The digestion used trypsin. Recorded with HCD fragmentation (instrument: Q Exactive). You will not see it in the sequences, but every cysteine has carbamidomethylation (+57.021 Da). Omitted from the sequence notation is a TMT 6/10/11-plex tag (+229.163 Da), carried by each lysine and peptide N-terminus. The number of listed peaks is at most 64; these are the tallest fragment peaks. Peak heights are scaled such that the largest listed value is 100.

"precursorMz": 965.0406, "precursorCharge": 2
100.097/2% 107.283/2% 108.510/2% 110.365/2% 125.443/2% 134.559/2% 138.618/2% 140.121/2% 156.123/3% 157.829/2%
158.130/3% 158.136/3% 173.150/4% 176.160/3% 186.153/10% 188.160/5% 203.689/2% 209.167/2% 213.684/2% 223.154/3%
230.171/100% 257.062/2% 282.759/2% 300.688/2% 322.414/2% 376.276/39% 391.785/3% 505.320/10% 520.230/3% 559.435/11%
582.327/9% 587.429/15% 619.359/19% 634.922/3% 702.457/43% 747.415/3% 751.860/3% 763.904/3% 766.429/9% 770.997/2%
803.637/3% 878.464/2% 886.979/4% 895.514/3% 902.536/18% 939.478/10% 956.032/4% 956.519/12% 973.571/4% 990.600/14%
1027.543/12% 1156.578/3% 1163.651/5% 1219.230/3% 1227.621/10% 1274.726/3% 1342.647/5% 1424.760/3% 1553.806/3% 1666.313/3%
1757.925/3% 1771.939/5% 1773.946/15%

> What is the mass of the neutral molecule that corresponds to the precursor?
The value is 1928.067 Da, the product of (m/z − 1.00728) and 2.

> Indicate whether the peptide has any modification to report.
Yes; oxidation to kynurenine on W6.

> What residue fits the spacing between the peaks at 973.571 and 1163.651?
They sit 190.080 apart, and that matches tryptophan (W) with oxidation to kynurenine (residue mass 190.074).

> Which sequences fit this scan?
KDAEAW[Trp->Kynurenin]FNEK (prob. 90%)

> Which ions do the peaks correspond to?
230.17 -> whole tag, 376.28 -> y1, 505.32 -> y2, 559.44 -> a1, 582.33 -> b6 2+, 587.43 -> b1, 619.36 -> y3, 702.46 -> b2, 766.43 -> y4, 902.54 -> b4, 939.48 -> y5-NH3, 956.03 -> p-H2O 2+, 973.57 -> b5, 1027.54 -> y6, 1156.58 -> y7, 1163.65 -> b6, 1227.62 -> y8, 1342.65 -> y9, 1424.76 -> b8, 1553.81 -> b9

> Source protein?
Keratin, type I cytoskeletal 10 (KRT10, P13645, Homo sapiens), residues 334 to 343.

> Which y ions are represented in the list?
y1, y2, y3, y4, y6, y7, y8 and y9.

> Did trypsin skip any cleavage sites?
Missed cleavages: 1; C-terminal to K1.